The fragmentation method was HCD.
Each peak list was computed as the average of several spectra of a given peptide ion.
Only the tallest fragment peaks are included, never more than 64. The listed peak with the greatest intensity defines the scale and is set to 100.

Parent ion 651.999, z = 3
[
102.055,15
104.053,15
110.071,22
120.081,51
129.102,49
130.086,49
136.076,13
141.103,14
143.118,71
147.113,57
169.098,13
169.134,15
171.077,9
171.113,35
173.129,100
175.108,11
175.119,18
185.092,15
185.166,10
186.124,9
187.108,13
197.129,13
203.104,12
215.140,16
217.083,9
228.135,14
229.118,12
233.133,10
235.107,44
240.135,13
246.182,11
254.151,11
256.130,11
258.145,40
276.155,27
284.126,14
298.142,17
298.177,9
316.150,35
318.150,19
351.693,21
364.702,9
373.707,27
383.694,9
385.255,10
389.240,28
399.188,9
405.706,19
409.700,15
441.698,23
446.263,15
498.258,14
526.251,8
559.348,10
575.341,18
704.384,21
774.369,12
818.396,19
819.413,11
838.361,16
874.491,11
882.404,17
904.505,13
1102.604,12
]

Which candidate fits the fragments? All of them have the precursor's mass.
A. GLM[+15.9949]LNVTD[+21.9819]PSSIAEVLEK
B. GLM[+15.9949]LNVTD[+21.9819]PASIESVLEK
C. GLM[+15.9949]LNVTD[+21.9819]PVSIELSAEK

Answer B: GLM[+15.9949]LNVTD[+21.9819]PASIESVLEK. b and y ions matched to peaks: 6 for A, 9 for B and 5 for C.

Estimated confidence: secure
Peak identities: E immonium at 102.06, M immonium at 104.05, y1-H2O at 129.10, y1-NH3 at 130.09, a2 at 143.12, y1 at 147.11, b2 at 171.11, b3-CH4SO at 254.15, int(PAS) at 256.13, y2-H2O at 258.15, y2 at 276.16, int(ESV-H2O) at 298.14, int(ESV) at 316.15, b3 at 318.15, y3 at 389.24, int(PASIE) at 498.26, y5 at 575.34, y6 at 704.38, b8-CH4SO at 818.40, b8-CH4SO M+1 at 819.41, b8 at 882.40, y8 at 904.51